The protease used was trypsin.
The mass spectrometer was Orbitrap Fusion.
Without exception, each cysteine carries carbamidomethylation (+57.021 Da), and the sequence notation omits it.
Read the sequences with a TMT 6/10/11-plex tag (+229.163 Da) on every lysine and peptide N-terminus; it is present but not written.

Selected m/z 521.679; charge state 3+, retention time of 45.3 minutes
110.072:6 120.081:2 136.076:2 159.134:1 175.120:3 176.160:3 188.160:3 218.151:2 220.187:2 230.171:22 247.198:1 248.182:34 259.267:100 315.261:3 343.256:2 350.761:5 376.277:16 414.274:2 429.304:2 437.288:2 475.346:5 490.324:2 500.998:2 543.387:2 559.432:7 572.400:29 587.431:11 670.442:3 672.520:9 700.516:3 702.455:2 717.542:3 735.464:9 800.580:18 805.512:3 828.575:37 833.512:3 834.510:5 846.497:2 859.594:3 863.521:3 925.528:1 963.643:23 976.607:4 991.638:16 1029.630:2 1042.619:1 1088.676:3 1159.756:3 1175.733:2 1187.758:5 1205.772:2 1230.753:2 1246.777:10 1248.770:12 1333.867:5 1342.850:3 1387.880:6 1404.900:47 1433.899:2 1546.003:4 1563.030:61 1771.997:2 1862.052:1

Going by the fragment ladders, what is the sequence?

Neutral precursor mass: 1562.015 Da, from m/z 521.679 at charge 3+.

y ions in order from the C-terminus, measured from water plus a proton (19.018):
y1 376.277: +357.259 = K(+229.16)
y2 475.346: +99.069 = V
y3 572.400: +97.054 = P
y4 735.464: +163.064 = Y
y5 863.521: +128.057 = Q
y6 976.607: +113.086 = L/I
Intact peptide (MH+) less the final y ion: 586.42 = K(+229.16) with the terminal +229.16

Beginning at a proton (1.007), read the b ions from the N-terminus:
b1 587.431: +586.424 = K(+229.16) with the terminal +229.16
b2 700.516: +113.085 = L/I
b3 828.575: +128.059 = Q
b4 991.638: +163.063 = Y
b6 1187.758: +196.120 = a mass that would fit P + V
From the final b ion to the whole peptide (MH+ minus water): 357.25 = K(+229.16)

The matched peptide reads KLQYPVK and has a calculated mass of 1562.016 Da. The mass differences alone cannot distinguish L from I.

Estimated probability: 99%
Peak labels: 136.076 is imm(Y), 230.171 is tag ion, 350.761 is b2^2, 376.277 is y1, 475.346 is y2, 559.432 is a1, 572.400 is y3, 587.431 is b1, 672.520 is a2, 700.516 is b2, 735.464 is y4, 800.580 is a3, 828.575 is b3, 846.497 is y5-NH3, 863.521 is y5, 963.643 is a4, 976.607 is y6, 991.638 is b4, 1187.758 is b6, 1563.030 is prec